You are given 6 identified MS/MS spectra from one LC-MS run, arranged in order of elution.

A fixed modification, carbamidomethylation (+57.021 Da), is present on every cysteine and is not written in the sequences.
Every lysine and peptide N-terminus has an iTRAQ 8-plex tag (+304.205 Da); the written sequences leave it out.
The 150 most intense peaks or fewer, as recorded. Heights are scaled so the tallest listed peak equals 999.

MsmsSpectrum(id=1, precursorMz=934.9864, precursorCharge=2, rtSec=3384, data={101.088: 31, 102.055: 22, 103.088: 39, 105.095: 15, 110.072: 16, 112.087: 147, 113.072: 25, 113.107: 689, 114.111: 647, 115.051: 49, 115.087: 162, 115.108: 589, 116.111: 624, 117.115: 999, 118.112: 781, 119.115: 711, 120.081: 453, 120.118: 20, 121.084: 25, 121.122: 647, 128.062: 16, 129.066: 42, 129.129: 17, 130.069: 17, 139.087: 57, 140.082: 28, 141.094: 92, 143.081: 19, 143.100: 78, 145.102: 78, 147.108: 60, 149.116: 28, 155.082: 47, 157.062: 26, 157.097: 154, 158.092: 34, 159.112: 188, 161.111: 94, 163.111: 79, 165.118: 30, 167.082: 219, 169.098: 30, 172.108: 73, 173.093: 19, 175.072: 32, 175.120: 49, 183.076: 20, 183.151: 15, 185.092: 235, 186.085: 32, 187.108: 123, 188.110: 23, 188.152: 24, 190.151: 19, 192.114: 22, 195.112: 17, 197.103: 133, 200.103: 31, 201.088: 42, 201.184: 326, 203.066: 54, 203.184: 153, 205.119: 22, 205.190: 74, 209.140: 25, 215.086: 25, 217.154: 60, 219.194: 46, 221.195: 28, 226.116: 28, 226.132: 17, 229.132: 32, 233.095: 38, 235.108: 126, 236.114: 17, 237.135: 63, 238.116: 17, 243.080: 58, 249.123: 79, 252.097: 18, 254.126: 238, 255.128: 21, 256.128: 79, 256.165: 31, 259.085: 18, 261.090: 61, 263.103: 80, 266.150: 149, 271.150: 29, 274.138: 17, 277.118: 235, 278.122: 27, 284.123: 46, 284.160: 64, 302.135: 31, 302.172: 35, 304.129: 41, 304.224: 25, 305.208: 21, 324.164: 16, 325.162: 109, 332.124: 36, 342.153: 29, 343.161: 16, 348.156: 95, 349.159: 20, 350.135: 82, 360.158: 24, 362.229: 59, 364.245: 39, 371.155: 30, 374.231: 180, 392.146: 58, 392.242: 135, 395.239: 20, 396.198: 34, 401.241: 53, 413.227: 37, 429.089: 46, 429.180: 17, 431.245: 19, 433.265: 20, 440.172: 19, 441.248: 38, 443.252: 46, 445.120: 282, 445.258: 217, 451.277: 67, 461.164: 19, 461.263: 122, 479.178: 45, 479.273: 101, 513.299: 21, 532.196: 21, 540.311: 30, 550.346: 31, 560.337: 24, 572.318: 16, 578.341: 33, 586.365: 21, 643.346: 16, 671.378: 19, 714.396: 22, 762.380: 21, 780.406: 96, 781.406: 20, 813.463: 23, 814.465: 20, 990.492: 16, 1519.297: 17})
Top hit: SSVSDFEAAGGRPSVV, probability 90%
Modifications: only the fixed ones; Elemental formula: C73[13C]7H129N22[15N]O28; Error: -0.0 ppm; From protein: Proline-rich protein 5 (Prr5, Q5FVG6); Location: 372-387; Order taken from the database: S4-D5, F6-E7, G10-R12, P13-S14
Matched peaks:
ion	m/z
y2	217.154
y4	401.241
y7	671.378
y9	813.463
b1	392.242
b2	479.273
b3	578.341
b5	780.406
y5-NH3	540.311
b2-H2O	461.263
b3-H2O	560.337
b5-H2O	762.380
a1	364.245
a2	451.277
a3	550.346
immonium E	102.055
immonium R-NH3	112.087
intact tag	305.208
reporter	113.107
reporter	114.111
reporter	115.108
reporter	116.111
reporter	117.115
reporter	118.112
reporter	119.115
reporter	120.118
reporter	121.122
b5 13C	781.406
y9 13C	814.465

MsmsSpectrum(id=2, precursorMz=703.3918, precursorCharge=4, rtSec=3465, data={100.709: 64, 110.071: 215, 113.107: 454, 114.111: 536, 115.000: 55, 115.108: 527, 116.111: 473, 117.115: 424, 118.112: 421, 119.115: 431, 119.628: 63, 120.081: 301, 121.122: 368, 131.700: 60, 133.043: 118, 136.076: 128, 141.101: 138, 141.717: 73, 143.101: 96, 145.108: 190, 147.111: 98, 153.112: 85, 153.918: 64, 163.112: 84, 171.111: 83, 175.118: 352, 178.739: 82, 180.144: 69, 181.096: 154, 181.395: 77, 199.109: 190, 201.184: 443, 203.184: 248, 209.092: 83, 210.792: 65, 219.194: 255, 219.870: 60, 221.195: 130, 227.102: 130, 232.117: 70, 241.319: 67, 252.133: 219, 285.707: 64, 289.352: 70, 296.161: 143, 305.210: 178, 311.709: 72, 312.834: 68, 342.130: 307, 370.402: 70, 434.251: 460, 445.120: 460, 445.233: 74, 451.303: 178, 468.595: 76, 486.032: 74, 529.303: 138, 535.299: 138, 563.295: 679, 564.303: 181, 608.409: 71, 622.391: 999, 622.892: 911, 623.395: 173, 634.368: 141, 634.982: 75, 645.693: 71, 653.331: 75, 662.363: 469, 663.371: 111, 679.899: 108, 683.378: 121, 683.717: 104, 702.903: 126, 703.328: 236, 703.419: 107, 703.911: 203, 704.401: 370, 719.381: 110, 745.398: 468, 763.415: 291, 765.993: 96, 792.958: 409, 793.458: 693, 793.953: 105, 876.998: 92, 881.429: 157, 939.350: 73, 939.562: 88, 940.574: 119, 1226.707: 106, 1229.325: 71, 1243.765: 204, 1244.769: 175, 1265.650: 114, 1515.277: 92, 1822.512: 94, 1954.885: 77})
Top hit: EEVTPPTPAPEDPAQLKNLR, probability 90%
Modifications: only the fixed ones; Elemental formula: C110[13C]14H204N32[15N]2O39; Error: -1.9 ppm; From protein: Protein LYRIC (Mtdh, Q9Z1W6); Location: 90-109; Order taken from the database: P5-T7, P8-A9, P10-E11, P13-L19
Matched peaks:
ion	m/z
y1	175.118
y8	1243.765
y8^2	622.391
y9^2	679.899
y11^2	792.958
y13^2	876.998
y16^3	683.378
b1	434.251
b2	563.295
b3	662.363
b4	763.415
b4-H2O	745.398
a2	535.299
a3	634.368
int. TPP	296.161
int. PED	342.130
intact tag	305.210
reporter	113.107
reporter	114.111
reporter	115.108
reporter	116.111
reporter	117.115
reporter	118.112
reporter	119.115
reporter	121.122
b2 13C	564.303
y8^2 13C	622.892
y8^2 13C2	623.395
b3 13C	663.371
y16^3 13C	683.717
y11^2 13C	793.458
y11^2 13C2	793.953
y8 13C	1244.769

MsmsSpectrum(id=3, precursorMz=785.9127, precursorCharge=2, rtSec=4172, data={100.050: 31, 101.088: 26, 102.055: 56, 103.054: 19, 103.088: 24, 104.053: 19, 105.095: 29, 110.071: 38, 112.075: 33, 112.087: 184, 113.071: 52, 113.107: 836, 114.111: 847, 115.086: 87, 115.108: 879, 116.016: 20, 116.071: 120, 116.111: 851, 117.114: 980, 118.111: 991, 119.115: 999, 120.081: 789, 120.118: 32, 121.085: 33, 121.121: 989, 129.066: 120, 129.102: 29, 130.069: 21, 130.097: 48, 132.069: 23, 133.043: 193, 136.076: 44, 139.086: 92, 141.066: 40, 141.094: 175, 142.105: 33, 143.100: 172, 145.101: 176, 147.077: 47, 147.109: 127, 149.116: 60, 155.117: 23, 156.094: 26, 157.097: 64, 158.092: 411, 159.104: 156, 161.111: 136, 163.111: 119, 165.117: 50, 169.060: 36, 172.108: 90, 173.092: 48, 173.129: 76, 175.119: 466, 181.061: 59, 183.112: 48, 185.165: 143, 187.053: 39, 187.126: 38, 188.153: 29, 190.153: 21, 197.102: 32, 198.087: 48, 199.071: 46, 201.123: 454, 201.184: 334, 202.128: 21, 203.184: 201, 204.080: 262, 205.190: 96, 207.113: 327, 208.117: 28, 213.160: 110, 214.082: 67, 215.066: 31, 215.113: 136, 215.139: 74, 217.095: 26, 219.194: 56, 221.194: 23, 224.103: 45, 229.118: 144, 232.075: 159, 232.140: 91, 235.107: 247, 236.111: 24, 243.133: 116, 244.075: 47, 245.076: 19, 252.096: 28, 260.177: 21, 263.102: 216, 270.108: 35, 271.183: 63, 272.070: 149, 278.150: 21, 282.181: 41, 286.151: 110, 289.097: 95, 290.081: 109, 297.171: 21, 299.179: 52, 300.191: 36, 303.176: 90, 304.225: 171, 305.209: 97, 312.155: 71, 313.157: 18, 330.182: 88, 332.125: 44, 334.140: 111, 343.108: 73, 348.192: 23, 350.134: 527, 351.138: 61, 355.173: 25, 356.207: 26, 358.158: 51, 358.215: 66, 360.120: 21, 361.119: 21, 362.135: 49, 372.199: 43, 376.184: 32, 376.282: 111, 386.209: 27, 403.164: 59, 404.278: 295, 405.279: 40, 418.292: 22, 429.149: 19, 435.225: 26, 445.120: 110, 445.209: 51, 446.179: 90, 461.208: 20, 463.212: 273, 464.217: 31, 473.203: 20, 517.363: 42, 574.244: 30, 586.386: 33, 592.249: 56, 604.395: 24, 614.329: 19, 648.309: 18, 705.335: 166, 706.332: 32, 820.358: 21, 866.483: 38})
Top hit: VLSFDIECAGR, probability 99%
Modifications: only the fixed ones; Elemental formula: C61[13C]7H111N18[15N]O21S; Error: -1.2 ppm; From protein: DNA polymerase delta catalytic subunit (Pold1, O54747); Location: 308-318; Order taken from the database: none
Matched peaks:
ion	m/z
y1	175.119
y2	232.140
y3	303.176
y4	463.212
y5	592.249
y6	705.335
y7	820.358
b1	404.278
b2	517.363
b3	604.395
b5	866.483
y1-NH3	158.092
y2-NH3	215.113
y3-NH3	286.151
y4-NH3	446.179
y5-H2O	574.244
b3-H2O	586.386
a1	376.282
int. CAG	289.097
int. LSF-H2O	330.182
int. SFD-H2O	332.125
int. ECA-H2O	343.108
int. LSF	348.192
int. SFD	350.134
int. DIE	358.158
int. ECA	361.119
int. FDI	376.184
int. IEC	403.164
immonium E	102.055
immonium R-NH3	112.087
immonium C(cam)	133.043
intact tag	305.209
reporter	113.107
reporter	114.111
reporter	115.108
reporter	116.111
reporter	117.114
reporter	118.111
reporter	119.115
reporter	120.118
reporter	121.121
int. SFD 13C	351.138
b1 13C	405.279
y4 13C	464.217
y6 13C	706.332

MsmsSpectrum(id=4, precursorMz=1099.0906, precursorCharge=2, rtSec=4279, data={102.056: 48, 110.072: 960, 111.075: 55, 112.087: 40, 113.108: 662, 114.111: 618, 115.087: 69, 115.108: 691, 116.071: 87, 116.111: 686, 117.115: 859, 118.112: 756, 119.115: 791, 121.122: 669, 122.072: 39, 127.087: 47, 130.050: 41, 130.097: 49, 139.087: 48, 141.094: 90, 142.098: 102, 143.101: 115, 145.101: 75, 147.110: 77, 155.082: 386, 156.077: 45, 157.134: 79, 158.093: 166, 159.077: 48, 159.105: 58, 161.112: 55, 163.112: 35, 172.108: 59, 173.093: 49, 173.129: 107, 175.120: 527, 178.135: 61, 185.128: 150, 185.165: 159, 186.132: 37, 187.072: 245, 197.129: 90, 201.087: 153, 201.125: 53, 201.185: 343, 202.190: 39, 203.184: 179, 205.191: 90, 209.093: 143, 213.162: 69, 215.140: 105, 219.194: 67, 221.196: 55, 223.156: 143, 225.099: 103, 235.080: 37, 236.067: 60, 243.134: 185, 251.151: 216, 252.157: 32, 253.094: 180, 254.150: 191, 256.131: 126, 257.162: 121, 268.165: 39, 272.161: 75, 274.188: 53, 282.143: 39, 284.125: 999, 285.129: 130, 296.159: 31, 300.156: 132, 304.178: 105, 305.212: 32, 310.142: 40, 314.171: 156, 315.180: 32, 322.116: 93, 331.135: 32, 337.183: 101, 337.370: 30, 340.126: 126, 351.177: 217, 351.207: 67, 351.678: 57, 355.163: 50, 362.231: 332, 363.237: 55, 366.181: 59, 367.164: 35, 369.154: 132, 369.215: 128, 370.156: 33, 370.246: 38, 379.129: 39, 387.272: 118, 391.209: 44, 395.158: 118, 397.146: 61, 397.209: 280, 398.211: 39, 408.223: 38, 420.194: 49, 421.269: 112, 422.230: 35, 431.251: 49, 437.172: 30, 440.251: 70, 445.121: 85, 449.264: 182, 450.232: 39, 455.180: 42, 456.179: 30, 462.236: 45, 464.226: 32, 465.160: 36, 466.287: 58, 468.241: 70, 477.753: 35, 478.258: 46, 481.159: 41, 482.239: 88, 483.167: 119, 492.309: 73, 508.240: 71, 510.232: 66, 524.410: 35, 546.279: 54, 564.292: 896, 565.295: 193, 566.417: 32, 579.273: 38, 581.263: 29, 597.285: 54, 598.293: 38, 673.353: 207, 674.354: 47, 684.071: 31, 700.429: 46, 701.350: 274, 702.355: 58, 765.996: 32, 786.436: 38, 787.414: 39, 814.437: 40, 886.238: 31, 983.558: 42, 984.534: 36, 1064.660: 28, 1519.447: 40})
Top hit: GSDHLASLEPGELAELVR, probability 99%
Modifications: only the fixed ones; Elemental formula: C88[13C]7H157N26[15N]O32; Error: -1.2 ppm; Order taken from the database: A6-E9, P10-E12, L13-E15
Matched peaks:
ion	m/z
y1	175.120
y2	274.188
y3	387.272
y6	700.429
y9	983.558
b1	362.231
b2	449.264
b3	564.292
b4	701.350
b5	814.437
y1-NH3	158.093
y2-NH3	257.162
y3-NH3	370.246
b2-H2O	431.251
b3-H2O	546.279
a2	421.269
a4	673.353
a5	786.436
int. LAS-H2O	254.150
int. LAS	272.161
int. GEL-H2O	282.143
int. EPG	284.125
int. ELA-H2O	296.159
int. GEL	300.156
int. ELA	314.171
int. SDH-H2O	322.116
int. SDH	340.126
int. DHL	366.181
int. LEPG	397.209
int. PGELA	468.241
int. PGELAE	597.285
immonium E	102.056
immonium H	110.072
immonium R-NH3	112.087
intact tag	305.212
reporter	113.108
reporter	114.111
reporter	115.108
reporter	116.111
reporter	117.115
reporter	118.112
reporter	119.115
reporter	121.122
immonium H 13C	111.075
int. EPG 13C	285.129
int. ELA 13C	315.180
b1 13C	363.237
int. LEPG 13C	398.211
b3 13C	565.295
int. PGELAE 13C	598.293
a4 13C	674.354
b4 13C	702.355

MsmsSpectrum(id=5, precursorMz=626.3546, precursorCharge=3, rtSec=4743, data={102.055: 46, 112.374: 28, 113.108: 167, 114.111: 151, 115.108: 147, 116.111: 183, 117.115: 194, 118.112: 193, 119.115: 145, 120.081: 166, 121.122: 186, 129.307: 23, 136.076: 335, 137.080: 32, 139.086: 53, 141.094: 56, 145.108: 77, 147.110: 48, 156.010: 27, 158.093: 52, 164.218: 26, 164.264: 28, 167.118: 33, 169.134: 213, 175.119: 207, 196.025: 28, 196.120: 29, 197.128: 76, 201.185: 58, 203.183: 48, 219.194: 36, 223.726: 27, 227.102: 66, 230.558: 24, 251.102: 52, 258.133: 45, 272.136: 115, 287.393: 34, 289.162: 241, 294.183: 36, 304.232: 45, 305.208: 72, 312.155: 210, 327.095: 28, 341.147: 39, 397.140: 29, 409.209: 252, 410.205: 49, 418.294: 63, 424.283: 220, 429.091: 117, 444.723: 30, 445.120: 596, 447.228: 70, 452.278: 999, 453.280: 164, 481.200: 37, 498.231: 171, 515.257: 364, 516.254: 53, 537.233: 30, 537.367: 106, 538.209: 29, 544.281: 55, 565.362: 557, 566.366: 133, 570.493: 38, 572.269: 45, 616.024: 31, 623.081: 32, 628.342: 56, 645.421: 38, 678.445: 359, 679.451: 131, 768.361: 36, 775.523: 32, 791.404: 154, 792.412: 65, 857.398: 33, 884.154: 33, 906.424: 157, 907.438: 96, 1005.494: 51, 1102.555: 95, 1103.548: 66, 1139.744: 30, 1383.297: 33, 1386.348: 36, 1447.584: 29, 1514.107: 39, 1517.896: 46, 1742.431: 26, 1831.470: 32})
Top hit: FILPPVDYLPENR, probability 99%
Modifications: only the fixed ones; Elemental formula: C82[13C]7H137N20[15N]O23; Error: +1.0 ppm; Order taken from the database: P10-E11
Matched peaks:
ion	m/z
y1	175.119
y2	289.162
y4	515.257
y4^2	258.133
y5	628.342
y6	791.404
y7	906.424
y8	1005.494
y9	1102.555
b1	452.278
b2	565.362
b3	678.445
y1-NH3	158.093
y2-NH3	272.136
y4-NH3	498.231
y7-H2O^2	444.723
a1	424.283
a2	537.367
int. PV-CO	169.134
int. PV	197.128
int. PE	227.102
int. PPV	294.183
int. PVD	312.155
int. PEN	341.147
int. PPVD	409.209
int. PPVDY	572.269
immonium E	102.055
immonium Y	136.076
intact tag	305.208
reporter	113.108
reporter	114.111
reporter	115.108
reporter	116.111
reporter	117.115
reporter	118.112
reporter	119.115
reporter	121.122
immonium Y 13C	137.080
int. PPVD 13C	410.205
b1 13C	453.280
y4 13C	516.254
b2 13C	566.366
b3 13C	679.451
y6 13C	792.412
y7 13C	907.438
y9 13C	1103.548

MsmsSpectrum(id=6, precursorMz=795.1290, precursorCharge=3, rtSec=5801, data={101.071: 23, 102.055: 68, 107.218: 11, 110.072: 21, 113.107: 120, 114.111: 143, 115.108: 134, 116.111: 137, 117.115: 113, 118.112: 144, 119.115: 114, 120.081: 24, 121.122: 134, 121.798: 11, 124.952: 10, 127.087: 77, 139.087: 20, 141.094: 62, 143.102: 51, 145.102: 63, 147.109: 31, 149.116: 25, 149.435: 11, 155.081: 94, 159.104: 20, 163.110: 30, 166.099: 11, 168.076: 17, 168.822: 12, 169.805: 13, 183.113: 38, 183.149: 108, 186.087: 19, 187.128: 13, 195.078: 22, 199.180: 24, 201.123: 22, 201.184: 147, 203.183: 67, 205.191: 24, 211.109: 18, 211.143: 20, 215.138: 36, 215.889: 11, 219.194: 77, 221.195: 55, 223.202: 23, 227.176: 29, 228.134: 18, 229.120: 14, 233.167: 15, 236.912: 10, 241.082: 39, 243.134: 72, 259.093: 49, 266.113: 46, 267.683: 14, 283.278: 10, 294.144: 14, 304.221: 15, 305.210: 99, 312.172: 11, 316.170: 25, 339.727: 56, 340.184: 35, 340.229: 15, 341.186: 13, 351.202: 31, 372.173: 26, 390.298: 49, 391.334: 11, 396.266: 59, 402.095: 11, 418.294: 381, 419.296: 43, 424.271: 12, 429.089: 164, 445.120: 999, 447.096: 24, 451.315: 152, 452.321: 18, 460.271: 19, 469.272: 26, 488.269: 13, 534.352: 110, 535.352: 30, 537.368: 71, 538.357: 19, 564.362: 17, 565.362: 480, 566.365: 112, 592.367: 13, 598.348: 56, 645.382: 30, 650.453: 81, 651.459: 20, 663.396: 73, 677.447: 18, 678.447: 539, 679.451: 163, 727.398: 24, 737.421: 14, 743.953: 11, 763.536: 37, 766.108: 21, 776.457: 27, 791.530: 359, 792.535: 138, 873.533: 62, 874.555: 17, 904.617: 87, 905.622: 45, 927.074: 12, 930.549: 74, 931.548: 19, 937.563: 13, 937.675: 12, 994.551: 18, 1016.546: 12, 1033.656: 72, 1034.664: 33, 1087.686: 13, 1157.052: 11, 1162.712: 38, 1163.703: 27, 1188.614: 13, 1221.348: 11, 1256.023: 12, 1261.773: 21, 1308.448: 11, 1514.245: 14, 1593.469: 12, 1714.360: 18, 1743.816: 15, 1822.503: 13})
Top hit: IFILLEEVQGPLEM(ox)K, probability 99%
Modifications: oxidation on M14; Elemental formula: C96[13C]14H183N23[15N]2O30S; Error: -1.8 ppm; From protein: Integrator complex subunit 6 like (Ints6l, M0RC48); Location: 836-850; Order taken from the database: P11-L12
Matched peaks:
ion	m/z
y1	451.315
y2	598.348
y3	727.398
y5^2	469.272
y6	994.551
b1	418.294
b2	565.362
b3	678.447
b4	791.530
b5	904.617
b6	1033.656
b7	1162.712
b8	1261.773
y2-CH4SO	534.352
y3-CH4SO	663.396
y5-CH4SO	873.533
y5-H2O^2	460.271
y6-CH4SO	930.549
a1	390.298
a2	537.368
a3	650.453
a4	763.536
int. PLE	340.184
int. LEE	372.173
immonium Q	101.071
immonium E	102.055
intact tag	305.210
reporter	113.107
reporter	114.111
reporter	115.108
reporter	116.111
reporter	117.115
reporter	118.112
reporter	119.115
reporter	121.122
int. PLE 13C	341.186
b1 13C	419.296
y1 13C	452.321
y2-CH4SO 13C	535.352
b2 13C	566.365
a3 13C	651.459
b3 13C	679.451
b4 13C	792.535
b5 13C	905.622
y6-CH4SO 13C	931.548
b6 13C	1034.664
b7 13C	1163.703

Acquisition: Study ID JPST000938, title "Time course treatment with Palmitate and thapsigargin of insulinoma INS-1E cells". The sample under study is from Rattus rattus. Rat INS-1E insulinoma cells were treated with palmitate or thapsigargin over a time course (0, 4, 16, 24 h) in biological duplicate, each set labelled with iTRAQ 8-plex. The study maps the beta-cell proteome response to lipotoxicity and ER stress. Sample conditions: material: INS-1E insulinoma cells; strain: INS-1E. The digesting enzyme was trypsin. The fragmentation method was HCD, and the measurements were made on LTQ Orbitrap Velos.